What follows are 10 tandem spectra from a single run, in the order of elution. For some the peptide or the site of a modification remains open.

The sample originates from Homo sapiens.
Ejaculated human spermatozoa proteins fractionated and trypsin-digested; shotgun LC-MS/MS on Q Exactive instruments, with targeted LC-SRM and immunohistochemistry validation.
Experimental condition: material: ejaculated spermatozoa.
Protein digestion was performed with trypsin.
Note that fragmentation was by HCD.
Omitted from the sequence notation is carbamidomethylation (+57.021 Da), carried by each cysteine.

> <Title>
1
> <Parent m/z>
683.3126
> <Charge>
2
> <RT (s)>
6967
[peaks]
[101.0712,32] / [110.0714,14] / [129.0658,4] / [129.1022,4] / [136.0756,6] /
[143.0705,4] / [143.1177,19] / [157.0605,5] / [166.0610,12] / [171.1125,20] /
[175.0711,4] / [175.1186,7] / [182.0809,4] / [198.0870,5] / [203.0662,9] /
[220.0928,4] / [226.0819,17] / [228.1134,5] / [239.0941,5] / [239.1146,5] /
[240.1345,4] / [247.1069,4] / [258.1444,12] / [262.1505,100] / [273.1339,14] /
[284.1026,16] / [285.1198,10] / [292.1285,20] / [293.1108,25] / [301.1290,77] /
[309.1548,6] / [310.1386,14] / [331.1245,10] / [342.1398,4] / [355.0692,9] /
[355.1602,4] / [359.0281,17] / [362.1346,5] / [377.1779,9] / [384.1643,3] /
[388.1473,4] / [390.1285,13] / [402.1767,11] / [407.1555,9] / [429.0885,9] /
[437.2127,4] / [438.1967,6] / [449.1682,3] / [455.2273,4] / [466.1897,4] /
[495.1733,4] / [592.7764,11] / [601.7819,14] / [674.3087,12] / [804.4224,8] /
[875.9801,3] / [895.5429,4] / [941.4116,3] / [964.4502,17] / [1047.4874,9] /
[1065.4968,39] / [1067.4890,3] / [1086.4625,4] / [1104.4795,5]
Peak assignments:
ion	m/z
y1 +R	175.1186
y2 +S	262.1505
y3 +N(deam)	377.1779
y8	804.4224
y9 +C	964.4502
y10 +T	1065.4968
y11^2 +H	601.7819
b2 +YH	301.1290
b3 +T	402.1767
b10	1104.4795
y10-H2O	1047.4874
y11-H2O^2	592.7764
b3-H2O	384.1643
b10-H2O	1086.4625
a2	273.1339
prec-H2O^2	674.3087
internal N(deam)S-CO	175.0711
internal N(deam)S	203.0662
internal HT	239.1146
internal GSL-H2O	240.1345
internal GSL	258.1444
imm H	110.0714
imm Y	136.0756
Peptide matches:
1) YHTCGGSLLN(deam)SR (confidence 0.99)
Chemical formula: C56H88N18O20S
Precursor mass error: -2.7 ppm
Intensity explained: 53%
Protein: Acrosin (ACR, P10323)
Observed mass: 1364.611 Da
Residues whose order the peaks leave open: G5-L9

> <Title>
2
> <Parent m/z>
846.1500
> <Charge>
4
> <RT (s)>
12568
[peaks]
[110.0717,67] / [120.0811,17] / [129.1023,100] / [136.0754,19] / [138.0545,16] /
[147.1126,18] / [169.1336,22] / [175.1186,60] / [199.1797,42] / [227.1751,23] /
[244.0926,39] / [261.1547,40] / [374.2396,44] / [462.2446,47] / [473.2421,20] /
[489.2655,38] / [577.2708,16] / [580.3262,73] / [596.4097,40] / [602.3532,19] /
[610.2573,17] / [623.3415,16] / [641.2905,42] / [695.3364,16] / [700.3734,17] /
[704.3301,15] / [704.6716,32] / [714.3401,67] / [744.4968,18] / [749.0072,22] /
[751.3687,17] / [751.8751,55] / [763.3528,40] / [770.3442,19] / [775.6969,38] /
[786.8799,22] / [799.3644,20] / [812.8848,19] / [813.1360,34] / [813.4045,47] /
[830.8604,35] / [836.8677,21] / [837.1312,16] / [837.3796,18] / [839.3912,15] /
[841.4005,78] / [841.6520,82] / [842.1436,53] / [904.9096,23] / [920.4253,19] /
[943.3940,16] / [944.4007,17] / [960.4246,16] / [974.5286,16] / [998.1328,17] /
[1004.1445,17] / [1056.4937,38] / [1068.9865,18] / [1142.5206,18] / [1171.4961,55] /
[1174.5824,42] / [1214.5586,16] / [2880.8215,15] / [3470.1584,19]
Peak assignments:
ion	m/z
y1 +R	175.1186
y3 +WT	462.2446
y4 +D	577.2708
y5 +H	714.3401
y7 +ND	943.3940
y8 +I	1056.4937
y9 +D	1171.4961
y11^2 +HV	704.3301
y14^2 +HTY	904.9096
y17^2 +SIQ	1068.9865
y18^2 +F	1142.5206
y20^2 +GS	1214.5586
b2 +DQ	244.0926
b5 +QHT	610.2573
b14^2	786.8799
b20^3	775.6969
b21^3 +I	813.4045
y15-NH3^2	960.4246
prec-H2O^4	841.4005
prec-NH3^4	841.6520
imm H	110.0717
imm F	120.0811
imm Y	136.0754
y7 M+1	944.4007
Peptide matches:
1) DQQHTKSKGSFSIQHTYHVDINDHDWTR selected as M+1 (confidence 0.90)
Chemical formula: C146H214N46O48
Intensity explained: 42%
Protein: Semenogelin-2 (SEMG2, Q02383)
Observed mass: 3380.571 Da (M+1 peak)
Residues whose order the peaks leave open: D1-Q2, Q3-T5, K6-K8, G9-S10, S12-Q14, H15-Y17, H18-V19, N22-D23, W26-T27

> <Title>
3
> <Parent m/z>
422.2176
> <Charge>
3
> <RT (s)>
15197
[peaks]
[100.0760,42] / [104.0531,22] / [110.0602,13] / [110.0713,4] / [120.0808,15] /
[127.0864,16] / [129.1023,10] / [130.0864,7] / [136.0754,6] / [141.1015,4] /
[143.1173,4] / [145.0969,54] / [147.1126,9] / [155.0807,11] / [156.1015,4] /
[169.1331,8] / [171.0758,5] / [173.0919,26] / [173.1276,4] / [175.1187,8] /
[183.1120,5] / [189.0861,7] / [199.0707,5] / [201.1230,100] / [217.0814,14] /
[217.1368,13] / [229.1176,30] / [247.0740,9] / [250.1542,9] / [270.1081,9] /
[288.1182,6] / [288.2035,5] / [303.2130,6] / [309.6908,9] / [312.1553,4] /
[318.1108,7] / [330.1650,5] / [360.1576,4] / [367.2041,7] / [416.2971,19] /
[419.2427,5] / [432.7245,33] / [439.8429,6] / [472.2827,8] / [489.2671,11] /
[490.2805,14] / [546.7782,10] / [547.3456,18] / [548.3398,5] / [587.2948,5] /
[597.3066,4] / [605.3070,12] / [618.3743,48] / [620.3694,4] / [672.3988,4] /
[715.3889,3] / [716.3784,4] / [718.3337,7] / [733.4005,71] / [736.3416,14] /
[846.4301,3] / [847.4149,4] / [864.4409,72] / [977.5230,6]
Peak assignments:
ion	m/z
y1 +K	147.1126
y2 +R	303.2130
y3 +L	416.2971
y5 +AM	618.3743
y5^2	309.6908
y6 +D	733.4005
y6^2	367.2041
y7 +M	864.4409
y7^2	432.7245
y8 +I	977.5230
y8^2	489.2671
y9^2 +D	546.7782
y10^2 +T	597.3066
b2 +AT	173.0919
b3 +D	288.1182
y1-H2O	129.1023
y1-NH3	130.0864
y6-H2O	715.3889
y6-NH3	716.3784
y7-H2O	846.4301
y7-NH3	847.4149
b2-H2O	155.0807
b3-H2O	270.1081
a2	145.0969
internal TD-CO	189.0861
internal TD-H2O	199.0707
internal DI-CO	201.1230
internal TD	217.0814
internal DI	229.1176
internal MD	247.0740
internal TDI-H2O	312.1553
internal MDA	318.1108
internal TDI	330.1650
internal DIM	360.1576
imm M	104.0531
Peptide matches:
1) ATDIMDAMLRK (confidence 0.99)
Chemical formula: C52H93N15O17S2
Precursor mass error: -0.4 ppm
Intensity explained: 71%
Protein: A-kinase anchor protein 3 (AKAP3, O75969)
Observed mass: 1263.631 Da
Residues whose order the peaks leave open: A7-M8

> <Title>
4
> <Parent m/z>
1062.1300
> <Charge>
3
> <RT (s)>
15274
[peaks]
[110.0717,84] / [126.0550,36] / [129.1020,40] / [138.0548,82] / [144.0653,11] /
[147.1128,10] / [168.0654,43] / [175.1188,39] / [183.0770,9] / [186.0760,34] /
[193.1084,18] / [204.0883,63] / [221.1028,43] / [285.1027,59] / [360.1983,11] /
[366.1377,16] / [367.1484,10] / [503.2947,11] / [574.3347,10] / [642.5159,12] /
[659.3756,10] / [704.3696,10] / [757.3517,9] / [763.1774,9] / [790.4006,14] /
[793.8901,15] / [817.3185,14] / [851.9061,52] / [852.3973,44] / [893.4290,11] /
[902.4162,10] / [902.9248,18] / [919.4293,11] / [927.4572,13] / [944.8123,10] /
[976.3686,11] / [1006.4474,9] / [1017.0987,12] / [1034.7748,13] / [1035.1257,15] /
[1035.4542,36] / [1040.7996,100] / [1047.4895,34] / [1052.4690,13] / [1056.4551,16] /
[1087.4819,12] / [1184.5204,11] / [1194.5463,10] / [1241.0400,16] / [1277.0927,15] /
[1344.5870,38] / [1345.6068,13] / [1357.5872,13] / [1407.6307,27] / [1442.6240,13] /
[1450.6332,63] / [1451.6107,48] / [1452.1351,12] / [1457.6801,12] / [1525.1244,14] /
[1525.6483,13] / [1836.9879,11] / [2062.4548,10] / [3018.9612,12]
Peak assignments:
ion	m/z
y1 +R	175.1188
y4 +SLQ	503.2947
y5 +A	574.3347
y7 +SE	790.4006
y8 +H	927.4572
y9 +C	1087.4819
y11 +EQ	1344.5870
y12 +L	1457.6801
y15^2 +SLK	893.4290
y19^2	1184.5204
y20^2 +L	1241.0400
y24^2	1450.6332
b2 +HM(ox)	285.1027
b7	817.3185
b2-CH4SO	221.1028
prec-NH3^3	1056.4551
imm H	110.0717
Peptide matches:
1) HM(ox)STCALCDFCSLKLEQCHSEASLQR (confidence 0.90)
Chemical formula: C128H206N40O45S5
Precursor mass error: +0.5 ppm
Intensity explained: 31%
Protein: Acrosin-binding protein (ACRBP, Q8NEB7)
Observed mass: 3183.368 Da
Residues whose order the peaks leave open: H1-M2, S3-A6, C8-C11, S12-K14, E16-Q17, S20-E21, S23-Q25

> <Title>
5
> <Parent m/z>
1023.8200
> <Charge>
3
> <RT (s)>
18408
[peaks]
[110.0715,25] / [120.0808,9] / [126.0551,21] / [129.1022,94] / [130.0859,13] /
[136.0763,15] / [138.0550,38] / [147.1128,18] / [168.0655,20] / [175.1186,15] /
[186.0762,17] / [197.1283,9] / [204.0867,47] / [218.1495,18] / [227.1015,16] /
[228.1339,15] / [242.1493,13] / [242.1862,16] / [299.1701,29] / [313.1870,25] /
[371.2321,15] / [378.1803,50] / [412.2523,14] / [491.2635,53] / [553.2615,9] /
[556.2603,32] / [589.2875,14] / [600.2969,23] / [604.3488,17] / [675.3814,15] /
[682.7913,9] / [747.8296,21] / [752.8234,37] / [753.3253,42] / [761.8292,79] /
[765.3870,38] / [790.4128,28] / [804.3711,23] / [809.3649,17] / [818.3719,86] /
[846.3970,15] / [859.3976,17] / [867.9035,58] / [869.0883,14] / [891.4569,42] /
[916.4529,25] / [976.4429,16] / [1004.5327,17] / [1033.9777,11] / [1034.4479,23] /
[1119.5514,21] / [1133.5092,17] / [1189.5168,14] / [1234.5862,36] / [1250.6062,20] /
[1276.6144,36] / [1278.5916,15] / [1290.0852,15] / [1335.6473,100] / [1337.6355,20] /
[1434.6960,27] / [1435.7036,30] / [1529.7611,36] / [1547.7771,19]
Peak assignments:
ion	m/z
y1 +K	147.1128
y2 +A	218.1495
y3 +C	378.1803
y4 +I	491.2635
y5 +I	604.3488
y6 +A	675.3814
y7 +D	790.4128
y8 +T	891.4569
y9 +L	1004.5327
y10 +D	1119.5514
y11 +D	1234.5862
y12 +T	1335.6473
y13 +V	1434.6960
y14 +L	1547.7771
b2 +LK	242.1862
b3 +E	371.2321
b5 +NN(deam)	600.2969
b8 +HCH	1034.4479
b9 +V	1133.5092
b11^2 +AC	682.7913
b13^2 +SA	761.8292
b14^2 +L	818.3719
b15^2 +V	867.9035
b23^2	1290.0852
y1-H2O	129.1022
y1-NH3	130.0859
y14-H2O	1529.7611
y14-H2O^2	765.3870
b13-H2O^2	752.8234
b13-NH3^2	753.3253
b14-H2O^2	809.3649
b15-NH3^2	859.3976
b21-NH3^2	1189.5168
b24-H2O^2	1337.6355
imm H	110.0715
y13 M+1	1435.7036
Peptide matches:
1) LKENN(deam)HCHVACSALVTDDLTDAIICAK (confidence 0.60)
2) LKEN(deam)NHCHVACSALVTDDLTDAIICAK (confidence 0.40)
Positional isomers that this scan does not fully resolve.
Protein: Lysozyme-like protein 2 (LYZL2, Q7Z4W2)
Observed mass: 3068.438 Da

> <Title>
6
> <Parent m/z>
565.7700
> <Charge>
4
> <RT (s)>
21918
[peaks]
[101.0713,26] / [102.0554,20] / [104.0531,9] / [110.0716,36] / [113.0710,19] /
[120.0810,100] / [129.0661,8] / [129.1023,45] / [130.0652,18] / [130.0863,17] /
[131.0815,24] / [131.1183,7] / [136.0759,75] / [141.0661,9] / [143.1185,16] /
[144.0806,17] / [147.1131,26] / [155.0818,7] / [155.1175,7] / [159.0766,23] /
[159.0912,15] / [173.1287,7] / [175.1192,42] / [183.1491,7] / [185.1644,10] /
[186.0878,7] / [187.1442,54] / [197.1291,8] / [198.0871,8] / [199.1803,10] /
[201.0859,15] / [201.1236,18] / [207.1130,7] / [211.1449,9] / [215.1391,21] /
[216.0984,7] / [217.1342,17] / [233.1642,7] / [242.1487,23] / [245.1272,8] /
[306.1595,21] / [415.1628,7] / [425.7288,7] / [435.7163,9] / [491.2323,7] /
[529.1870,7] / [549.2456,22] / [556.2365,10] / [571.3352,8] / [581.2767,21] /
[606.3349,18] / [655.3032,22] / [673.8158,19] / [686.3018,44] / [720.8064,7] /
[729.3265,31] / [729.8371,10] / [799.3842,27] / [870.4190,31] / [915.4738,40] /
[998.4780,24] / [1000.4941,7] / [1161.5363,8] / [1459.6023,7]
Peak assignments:
ion	m/z
y1 +R	175.1192
y2 +M	306.1595
y4 +NE	549.2456
y5 +H	686.3018
y6 +I	799.3842
y7 +A	870.4190
y7^2	435.7163
y8 +Q	998.4780
y9 +Y	1161.5363
y9^2	581.2767
y11^2 +NA	673.8158
b2 +GT	159.0766
b3 +G	216.0984
y8-NH3^2	491.2323
y12-NH3^2	729.3265
b2-H2O	141.0661
b3-H2O	198.0871
b7-H2O	556.2365
b8-H2O	655.3032
a2	131.0815
internal NA	186.0878
internal AE	201.0859
internal LQ	242.1487
imm Q	101.0713
imm E	102.0554
imm M	104.0531
imm H	110.0716
imm Y	136.0759
Peptide matches:
1) GTGSAEAVLQNAYQAIHNEMR (confidence 0.90)
Chemical formula: C94H150N30O33S
Precursor mass error: -8.5 ppm
Intensity explained: 51%
Protein: A-kinase anchor protein 3 (AKAP3, O75969)
Observed mass: 2259.051 Da
Residues whose order the peaks leave open: G1-T2, S4-Q10, N11-A12, N18-E19

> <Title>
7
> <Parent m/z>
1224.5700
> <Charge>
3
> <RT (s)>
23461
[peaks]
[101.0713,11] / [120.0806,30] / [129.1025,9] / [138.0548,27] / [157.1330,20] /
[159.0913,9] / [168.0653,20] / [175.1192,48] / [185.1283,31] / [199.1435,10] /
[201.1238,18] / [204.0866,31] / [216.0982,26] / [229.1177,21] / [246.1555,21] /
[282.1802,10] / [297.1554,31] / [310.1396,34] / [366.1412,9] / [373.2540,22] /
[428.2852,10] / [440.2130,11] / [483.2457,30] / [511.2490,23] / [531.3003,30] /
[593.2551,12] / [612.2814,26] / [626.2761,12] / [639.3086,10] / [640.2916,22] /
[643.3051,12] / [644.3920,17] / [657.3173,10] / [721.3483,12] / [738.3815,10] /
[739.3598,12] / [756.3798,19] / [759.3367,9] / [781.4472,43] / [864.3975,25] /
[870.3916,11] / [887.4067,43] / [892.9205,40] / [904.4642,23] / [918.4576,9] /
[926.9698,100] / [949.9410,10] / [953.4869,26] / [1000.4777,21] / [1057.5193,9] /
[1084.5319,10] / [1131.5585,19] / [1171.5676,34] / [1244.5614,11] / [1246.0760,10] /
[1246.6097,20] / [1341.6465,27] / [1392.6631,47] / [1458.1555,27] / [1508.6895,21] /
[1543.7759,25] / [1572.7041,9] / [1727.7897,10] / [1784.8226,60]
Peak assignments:
ion	m/z
y1 +R	175.1192
y2 +A	246.1555
y4 +WV	531.3003
y5 +L	644.3920
y6 +H	781.4472
y8 +GD	953.4869
y9 +M	1084.5319
y10 +S	1171.5676
y12 +GI	1341.6465
y15 +PCE	1727.7897
y15^2	864.3975
y16 +G	1784.8226
y16^2	892.9205
y21^2	1244.5614
y24^2 +PAQ	1392.6631
y25^2 +M	1458.1555
b2 +IA	185.1283
b7	657.3173
b8 +V	756.3798
b5-NH3	440.2130
b6-NH3	511.2490
b7-H2O	639.3086
b7-NH3	640.2916
b8-H2O	738.3815
b8-NH3	739.3598
b9-NH3	870.3916
a2	157.1330
internal IS	201.1238
internal TN	216.0982
internal EV	229.1177
internal PAQ	297.1554
imm Q	101.0713
imm F	120.0806
imm W	159.0913
Peptide matches:
1) IAGTNAEVMPAQWEFQIGPCEGISMGDHLWVAR selected as M+1 (confidence 0.80)
2) IAGTNAEVMPAQ(deam)WEFQIGPCEGISMGDHLWVAR (confidence 0.05)
Protein: Glutamine synthetase (GLUL, P15104)
Observed mass: 3670.688 Da (M+1 peak)

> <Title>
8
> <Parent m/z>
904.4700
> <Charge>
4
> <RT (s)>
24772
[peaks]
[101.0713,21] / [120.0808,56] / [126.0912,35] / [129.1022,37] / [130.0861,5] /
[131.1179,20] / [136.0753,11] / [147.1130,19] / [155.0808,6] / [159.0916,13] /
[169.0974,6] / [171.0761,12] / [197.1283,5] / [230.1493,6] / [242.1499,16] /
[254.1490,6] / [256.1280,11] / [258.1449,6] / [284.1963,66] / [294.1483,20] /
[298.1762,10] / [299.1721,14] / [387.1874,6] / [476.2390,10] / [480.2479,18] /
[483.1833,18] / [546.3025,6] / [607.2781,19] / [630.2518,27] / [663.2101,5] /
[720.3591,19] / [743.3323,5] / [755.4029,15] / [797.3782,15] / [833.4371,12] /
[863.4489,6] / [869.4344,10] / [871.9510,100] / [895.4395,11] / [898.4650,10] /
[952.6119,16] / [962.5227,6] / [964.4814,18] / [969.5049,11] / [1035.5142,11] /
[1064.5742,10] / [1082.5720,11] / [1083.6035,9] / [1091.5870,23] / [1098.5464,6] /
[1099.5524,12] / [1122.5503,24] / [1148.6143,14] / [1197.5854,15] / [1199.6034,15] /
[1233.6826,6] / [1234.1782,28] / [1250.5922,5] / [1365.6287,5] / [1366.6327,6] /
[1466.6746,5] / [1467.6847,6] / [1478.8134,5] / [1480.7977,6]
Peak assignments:
ion	m/z
y1 +K	147.1130
y4 +AEE	476.2390
y5 +M	607.2781
y6 +I	720.3591
y7 +L	833.4371
y8 +M	964.4814
y9 +A	1035.5142
y10 +S	1122.5503
y12 +GA	1250.5922
y13 +D	1365.6287
y14 +T	1466.6746
b2 +(ac)-LK	284.1963
y1-H2O	129.1022
y1-NH3	130.0861
y2-H2O	258.1449
y3-H2O	387.1874
b9-NH3	1083.6035
imm F	120.0808
imm Y	136.0753
y13 M+1	1366.6327
y14 M+1	1467.6847
Peptide matches:
1) (ac)-LKPAFIKPYGTVTAANSSFLTDGASAMLIMAEEK (confidence 0.90)
Chemical formula: C163H260N38O50S2
Precursor mass error: +2.7 ppm
Intensity explained: 36%
Protein: Trifunctional enzyme subunit beta, mitochondrial (HADHB, P55084)
Observed mass: 3613.851 Da
Residues whose order the peaks leave open: L1-K2, P3-L20, G23-A24, A31-E33

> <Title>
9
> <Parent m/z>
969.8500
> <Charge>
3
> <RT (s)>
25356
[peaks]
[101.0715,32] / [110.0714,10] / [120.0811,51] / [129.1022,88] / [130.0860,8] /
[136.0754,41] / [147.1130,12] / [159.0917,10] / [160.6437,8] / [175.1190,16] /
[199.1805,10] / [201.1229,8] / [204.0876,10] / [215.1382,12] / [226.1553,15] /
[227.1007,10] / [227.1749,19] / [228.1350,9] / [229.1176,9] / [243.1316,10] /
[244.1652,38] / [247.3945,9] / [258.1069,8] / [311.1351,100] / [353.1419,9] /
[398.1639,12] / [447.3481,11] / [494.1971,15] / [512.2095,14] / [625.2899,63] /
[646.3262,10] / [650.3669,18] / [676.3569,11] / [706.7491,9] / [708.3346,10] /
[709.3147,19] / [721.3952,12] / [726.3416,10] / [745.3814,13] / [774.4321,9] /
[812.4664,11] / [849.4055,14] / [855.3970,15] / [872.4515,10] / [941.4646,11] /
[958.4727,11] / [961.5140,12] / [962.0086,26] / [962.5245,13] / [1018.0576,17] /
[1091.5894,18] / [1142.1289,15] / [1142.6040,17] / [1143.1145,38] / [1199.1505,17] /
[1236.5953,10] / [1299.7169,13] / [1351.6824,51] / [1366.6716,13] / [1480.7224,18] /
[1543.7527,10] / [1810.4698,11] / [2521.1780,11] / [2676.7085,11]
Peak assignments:
ion	m/z
y1 +K	147.1130
y2 +P	244.1652
y5 +FMK	650.3669
y6 +A	721.3952
y9 +QEL	1091.5894
y11 +PY	1351.6824
y11^2	676.3569
y12 +E	1480.7224
y16^2	961.5140
y17^2 +L	1018.0576
y19^2 +TF	1142.1289
b3 +(pyro)-QAQ	311.1351
b4 +S	398.1639
b5 +N	512.2095
b6 +L	625.2899
b7 +T	726.3416
b12	1299.7169
y1-H2O	129.1022
y1-NH3	130.0860
y2-H2O	226.1553
b5-H2O	494.1971
b7-H2O	708.3346
b7-NH3	709.3147
b8-H2O	855.3970
internal IL-CO	199.1805
internal LS	201.1229
internal LT	215.1382
internal EP	227.1007
internal IL	227.1749
internal NL	228.1350
internal EL	243.1316
internal QE	258.1069
imm Q	101.0715
imm F	120.0811
imm Y	136.0754
y16^2 M+1	962.0086
Peptide matches:
1) (pyro)-QAQSNLTFLSILKEPYQELAFMKPK (confidence 0.99)
Chemical formula: C135H211N31O38S
Precursor mass error: +1.0 ppm
Intensity explained: 71%
Protein: Dynein axonemal heavy chain 2 (DNAH2, Q9P225)
Observed mass: 2906.528 Da
Residues whose order the peaks leave open: Q1-Q3, S10-L12, P15-Y16, Q17-L19, F21-K23

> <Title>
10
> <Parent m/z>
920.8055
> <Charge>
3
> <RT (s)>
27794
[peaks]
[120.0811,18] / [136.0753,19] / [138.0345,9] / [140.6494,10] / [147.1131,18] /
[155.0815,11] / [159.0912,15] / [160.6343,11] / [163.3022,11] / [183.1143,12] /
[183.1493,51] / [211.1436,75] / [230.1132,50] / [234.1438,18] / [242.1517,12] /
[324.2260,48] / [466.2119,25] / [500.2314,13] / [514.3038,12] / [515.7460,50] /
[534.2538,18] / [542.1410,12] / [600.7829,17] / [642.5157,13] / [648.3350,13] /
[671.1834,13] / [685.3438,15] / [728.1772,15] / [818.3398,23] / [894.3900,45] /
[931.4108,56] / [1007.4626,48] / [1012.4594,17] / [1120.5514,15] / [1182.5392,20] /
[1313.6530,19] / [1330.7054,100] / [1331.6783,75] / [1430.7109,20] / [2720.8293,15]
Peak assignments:
ion	m/z
y1 +K	147.1131
y2 +S	234.1438
y5 +EGN	534.2538
y8 +TMQ	894.3900
y9 +L	1007.4626
y10 +L	1120.5514
y12 +PL	1330.7054
b2 +TQ	230.1132
b7	818.3398
b8 +L	931.4108
b13	1430.7109
b9-H2O	1012.4594
b12-H2O	1313.6530
internal PL-CO	183.1493
internal PL	211.1436
internal PLL	324.2260
internal EEQL	500.2314
Peptide matches:
1) TQAMEEQLVSTLVPLLLTMQEGNSK (confidence 0.90)
Chemical formula: C118H202N30O41S2
Precursor mass error: -5.0 ppm
Intensity explained: 60%
Protein: Maestro heat-like repeat-containing protein family member 7 (MROH7, Q68CQ1)
Observed mass: 2759.395 Da
Residues whose order the peaks leave open: T1-Q2, A3-Q7, V9-V13, P14-L15, T18-Q20, E21-N23